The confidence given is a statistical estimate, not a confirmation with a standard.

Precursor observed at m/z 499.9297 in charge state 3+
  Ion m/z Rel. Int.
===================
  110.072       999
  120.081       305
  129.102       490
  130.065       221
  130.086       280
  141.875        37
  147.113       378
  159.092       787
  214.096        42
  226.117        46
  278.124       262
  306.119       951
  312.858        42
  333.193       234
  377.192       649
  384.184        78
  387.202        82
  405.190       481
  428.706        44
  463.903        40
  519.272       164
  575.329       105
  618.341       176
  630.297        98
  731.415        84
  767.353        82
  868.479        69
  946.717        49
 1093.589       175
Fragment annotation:
y1+	147.113
y2+	333.193
y3+	519.272
y4+	618.341
y5+	731.415
y6+	868.479
y9+	1093.589
b3+	306.119
b4+	405.190
b7+	630.297
b8+	767.353
b8++	384.184
y1-H2O+	129.102
y1-NH3+	130.086
a3+	278.124
a4+	377.192
int. PGA	226.117
int. PGAHLV	575.329
Imm-H	110.072
Imm-W	159.092
Peptide call: [Gln->pyro-Glu]-QGHVPGAHLVWWK
Confidence in the match: very high
Calculated monoisotopic mass: 1496.7677 Da
Precursor mass error: -0.3 ppm
Bond coverage: 8 of 12
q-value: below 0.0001
Protein: Sulfurtransferase (NVIE_000340, A0A060HM05)
Species: Nitrososphaera viennensis
Measured neutral mass: 1496.767 Da

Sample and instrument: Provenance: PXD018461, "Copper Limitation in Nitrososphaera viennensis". The sample was sourced from Nitrososphaera viennensis EN76. Biomass filtered, bead-beating lysis, TRIzol protein extraction, methanol/acetone wash, in-solution Lys-C/trypsin digestion, desalting; 0.5 µg peptides on EASY-Spray C18, label-free DDA HCD on Q Exactive Plus. The sample: strain: EN76; material: cells; treatment: copper limitation (TETA chelator); time: 13 days; extract: TRIzol protein extract. Proteolytic enzyme: trypsin. Run on Q Exactive Plus. Fragment peaks have been charge-reduced to 1+ wherever their charge could be determined.